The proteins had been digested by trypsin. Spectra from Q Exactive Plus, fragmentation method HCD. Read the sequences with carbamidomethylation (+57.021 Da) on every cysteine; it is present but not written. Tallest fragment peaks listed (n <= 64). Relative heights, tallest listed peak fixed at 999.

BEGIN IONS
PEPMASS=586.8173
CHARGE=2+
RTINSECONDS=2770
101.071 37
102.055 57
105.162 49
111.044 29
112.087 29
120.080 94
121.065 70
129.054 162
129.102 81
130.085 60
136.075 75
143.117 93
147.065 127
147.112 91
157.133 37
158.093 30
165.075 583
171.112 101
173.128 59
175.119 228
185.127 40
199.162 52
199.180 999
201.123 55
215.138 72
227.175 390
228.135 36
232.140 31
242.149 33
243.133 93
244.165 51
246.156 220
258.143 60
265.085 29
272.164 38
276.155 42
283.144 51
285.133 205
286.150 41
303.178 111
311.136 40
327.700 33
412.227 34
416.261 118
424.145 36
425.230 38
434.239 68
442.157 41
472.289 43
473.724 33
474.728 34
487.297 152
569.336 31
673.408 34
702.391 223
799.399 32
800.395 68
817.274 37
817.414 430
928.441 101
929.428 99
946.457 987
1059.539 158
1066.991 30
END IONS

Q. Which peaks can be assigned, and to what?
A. 175.119 y1 +R, 303.178 y2 +Q, 416.261 y3 +L, 487.297 y4 +A, 702.391 y6 +NT, 817.414 y7 +D, 946.457 y8 +E, 1059.539 y9 +L, 227.175 b2 +LL, 158.093 y1-NH3, 286.150 y2-NH3, 799.399 y7-H2O, 800.395 y7-NH3, 928.441 y8-H2O, 929.428 y8-NH3, 199.180 a2, 157.133 internal AL-CO, 185.127 internal AL, 215.138 internal LE-CO, 242.149 internal LQ, 243.133 internal LE, 101.071 Q immonium, 102.055 E immonium, 112.087 R-NH3 immonium

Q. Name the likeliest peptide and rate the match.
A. LLEDNTALQR
P(correct): 99%
Alternatives: nothing close

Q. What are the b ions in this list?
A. b2.